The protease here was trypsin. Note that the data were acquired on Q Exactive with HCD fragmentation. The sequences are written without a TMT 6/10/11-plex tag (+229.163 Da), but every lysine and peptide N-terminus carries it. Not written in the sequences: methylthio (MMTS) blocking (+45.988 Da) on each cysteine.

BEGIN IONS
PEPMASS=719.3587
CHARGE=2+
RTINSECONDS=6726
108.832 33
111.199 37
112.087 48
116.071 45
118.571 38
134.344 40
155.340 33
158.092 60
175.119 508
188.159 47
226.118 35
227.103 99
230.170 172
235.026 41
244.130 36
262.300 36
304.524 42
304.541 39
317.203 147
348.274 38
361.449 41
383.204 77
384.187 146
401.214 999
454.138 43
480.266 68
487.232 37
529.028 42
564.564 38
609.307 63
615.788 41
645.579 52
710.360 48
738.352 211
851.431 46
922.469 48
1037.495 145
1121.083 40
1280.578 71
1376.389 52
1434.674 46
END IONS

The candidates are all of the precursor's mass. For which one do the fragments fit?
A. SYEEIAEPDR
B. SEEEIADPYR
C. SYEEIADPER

Answer: C (SYEEIADPER).

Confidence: firm, 99%
Annotation:
m/z 112.087: Imm-R-NH3
m/z 158.092: y1-NH3
m/z 175.119: y1
m/z 227.103: internal PE
m/z 230.170: tag ion
m/z 317.203: b1
m/z 383.204: y3-H2O
m/z 384.187: y3-NH3
m/z 401.214: y3
m/z 480.266: b2
m/z 609.307: b3
m/z 710.360: precursor-H2O^2
m/z 738.352: b4
m/z 851.431: b5
m/z 922.469: b6
m/z 1037.495: b7